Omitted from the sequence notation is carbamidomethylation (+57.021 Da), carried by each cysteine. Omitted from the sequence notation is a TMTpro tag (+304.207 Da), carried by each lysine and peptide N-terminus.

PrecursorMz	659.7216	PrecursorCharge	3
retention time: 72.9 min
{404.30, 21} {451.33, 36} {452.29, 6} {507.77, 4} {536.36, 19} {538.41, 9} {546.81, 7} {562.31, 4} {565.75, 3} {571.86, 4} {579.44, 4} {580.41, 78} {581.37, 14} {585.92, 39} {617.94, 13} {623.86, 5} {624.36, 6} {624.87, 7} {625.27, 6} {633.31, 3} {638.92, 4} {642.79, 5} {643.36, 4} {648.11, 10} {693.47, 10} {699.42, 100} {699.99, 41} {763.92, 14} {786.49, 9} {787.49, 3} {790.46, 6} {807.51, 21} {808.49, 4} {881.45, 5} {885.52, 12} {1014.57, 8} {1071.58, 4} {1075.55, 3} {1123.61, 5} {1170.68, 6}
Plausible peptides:
- VPVN(deam)AVEGVNIEK, 95%
Chemical formula: C76[13C]14H151N17[15N]4O27 | Mass error: -0.5 ppm | Share of listed intensity explained: 76% | Backbone bonds with an ion: 9 of 12 | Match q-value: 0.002 | Organism: Streptomyces formicae | Observed mass: 1976.143 Da | Residues whose order the peaks leave open: P2-A5
Matched peaks:
404.30: b1
451.33: y1
452.29: y1 13C
507.77: b7++
536.36: b8++
546.81: y7++
562.31: y2-H2O
580.41: y2
581.37: y2 13C
585.92: b9++
642.79: b10++
693.47: y3
699.42: b11++
763.92: b12++
786.49: b5
790.46: y4-NH3
807.51: y4
808.49: y4 13C
885.52: b6
1014.57: b7
1071.58: b8
1170.68: b9

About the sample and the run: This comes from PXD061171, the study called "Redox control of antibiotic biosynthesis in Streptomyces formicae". The sample was prepared from Streptomyces formicae. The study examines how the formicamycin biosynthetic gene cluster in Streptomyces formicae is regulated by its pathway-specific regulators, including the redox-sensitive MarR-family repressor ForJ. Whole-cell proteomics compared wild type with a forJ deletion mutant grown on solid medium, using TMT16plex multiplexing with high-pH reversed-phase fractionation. The sample: material: whole-cell biomass; medium: SFM agar; time: 5 days growth. The peptides come from proteins digested with trypsin. Fragment spectra were generated by CID and measured on Orbitrap Eclipse. Fragment m/z values are accurate only to about 0.5.